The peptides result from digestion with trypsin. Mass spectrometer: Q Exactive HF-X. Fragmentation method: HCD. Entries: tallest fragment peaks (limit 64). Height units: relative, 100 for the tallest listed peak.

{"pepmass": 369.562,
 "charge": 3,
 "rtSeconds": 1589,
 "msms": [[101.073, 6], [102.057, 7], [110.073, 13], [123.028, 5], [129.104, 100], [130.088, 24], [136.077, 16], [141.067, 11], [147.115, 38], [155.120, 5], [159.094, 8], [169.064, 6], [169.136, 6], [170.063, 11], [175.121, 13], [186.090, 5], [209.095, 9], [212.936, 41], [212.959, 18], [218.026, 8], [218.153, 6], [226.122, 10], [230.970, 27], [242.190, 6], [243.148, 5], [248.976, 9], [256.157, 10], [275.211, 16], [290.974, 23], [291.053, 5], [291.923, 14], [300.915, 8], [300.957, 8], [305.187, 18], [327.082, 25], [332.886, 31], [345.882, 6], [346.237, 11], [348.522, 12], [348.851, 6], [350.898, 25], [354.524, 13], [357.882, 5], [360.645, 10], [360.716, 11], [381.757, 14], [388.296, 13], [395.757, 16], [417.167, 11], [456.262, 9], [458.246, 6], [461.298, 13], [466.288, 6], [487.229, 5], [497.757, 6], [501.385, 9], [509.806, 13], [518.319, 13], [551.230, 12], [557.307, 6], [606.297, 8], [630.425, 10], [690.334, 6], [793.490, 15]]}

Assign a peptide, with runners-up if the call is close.
ANKYEIIKK - 0.99

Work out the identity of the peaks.
102.06 imm. E, 129.10 y1-H2O, 130.09 y1-NH3, 136.08 imm. Y, 147.12 y1, 169.06 b2-NH3, 186.09 b2, 275.21 y2, 345.88 y8^3, 388.30 y3, 461.30 y7^2, 501.39 y4, 509.81 y8-NH3^2, 518.32 y8^2, 606.30 b5, 630.43 y5, 793.49 y6